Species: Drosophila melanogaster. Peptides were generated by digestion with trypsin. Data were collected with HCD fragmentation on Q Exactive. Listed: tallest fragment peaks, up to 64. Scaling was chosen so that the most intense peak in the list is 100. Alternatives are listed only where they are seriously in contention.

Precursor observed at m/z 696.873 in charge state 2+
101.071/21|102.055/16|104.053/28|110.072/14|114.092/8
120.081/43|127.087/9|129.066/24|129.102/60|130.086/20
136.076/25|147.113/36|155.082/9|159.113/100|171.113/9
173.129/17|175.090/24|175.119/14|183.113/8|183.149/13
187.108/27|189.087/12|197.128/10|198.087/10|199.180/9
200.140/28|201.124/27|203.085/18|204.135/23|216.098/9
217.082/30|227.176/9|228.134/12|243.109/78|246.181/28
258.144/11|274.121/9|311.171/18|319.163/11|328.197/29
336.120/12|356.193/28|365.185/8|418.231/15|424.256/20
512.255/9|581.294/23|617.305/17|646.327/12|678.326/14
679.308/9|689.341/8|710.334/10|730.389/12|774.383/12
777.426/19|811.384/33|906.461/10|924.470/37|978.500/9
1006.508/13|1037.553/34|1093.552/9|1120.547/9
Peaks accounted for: y1 = 147.113; y2 = 246.181; y4 = 418.231; y5 = 581.294; y6 = 710.334; y7 = 811.384; y8 = 924.470; y9 = 1037.553; b2 = 129.066; b3 = 243.109; b4 = 356.193; y1-H2O = 129.102; y1-NH3 = 130.086; y8-H2O = 906.461; a2 = 101.071; a4 = 328.197; YGD internal = 336.120; imm. E = 102.055; imm. Y = 136.076
First choice: GANILLTEYGDVK 99%
Modifications: none | Monoisotopic mass: 1391.7296 Da | Explained intensity: 42% | Bond coverage: 10 of 12